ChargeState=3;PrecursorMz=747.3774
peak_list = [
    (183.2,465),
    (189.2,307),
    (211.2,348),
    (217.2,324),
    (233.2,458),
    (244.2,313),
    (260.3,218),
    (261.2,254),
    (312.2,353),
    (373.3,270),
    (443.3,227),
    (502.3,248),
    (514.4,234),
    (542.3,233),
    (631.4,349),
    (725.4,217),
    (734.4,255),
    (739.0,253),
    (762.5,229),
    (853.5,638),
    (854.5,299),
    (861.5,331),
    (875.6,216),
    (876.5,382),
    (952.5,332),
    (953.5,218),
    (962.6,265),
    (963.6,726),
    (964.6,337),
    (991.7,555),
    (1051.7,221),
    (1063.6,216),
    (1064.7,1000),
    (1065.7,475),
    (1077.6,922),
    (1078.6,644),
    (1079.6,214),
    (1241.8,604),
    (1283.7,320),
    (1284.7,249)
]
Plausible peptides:
  SEFKLELDDVTSNMEQ[Deamidated]IIK (prob. 98%)
Elemental formula: C97H158N22O36S
Monoisotopic mass: 2239.0930 Da
Intensity explained: 47%
Observed mass: 2239.110 Da
Residues the ladder does not order: S1-E2, F3-E6, L7-D8, I18-K19
Interpreted peaks: a2 = 189.2 | b2 = 217.2 | y2 = 260.3 | y3 = 373.3 | y4 = 502.3 | y5 = 631.4 | b6 = 734.4 | y6 = 762.5 | y7 = 876.5 | b8 = 962.6 | y8 = 963.6 | y8 isotope = 964.6 | y9 = 1064.7 | y9 isotope = 1065.7 | b9 = 1077.6 | b9 isotope = 1078.6

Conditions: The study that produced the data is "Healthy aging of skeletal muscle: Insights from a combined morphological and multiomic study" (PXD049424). The sample was obtained from Homo sapiens. Sample conditions: material: skeletal muscle biopsy; clinical group: healthy (no neuromuscular disorder); extract: whole tissue protein lysate, tryptic digest. Digestion protease: trypsin. Run on Orbitrap Fusion Lumos, fragmented with HCD. MS2 resolution: low (0.5 m/z tolerance).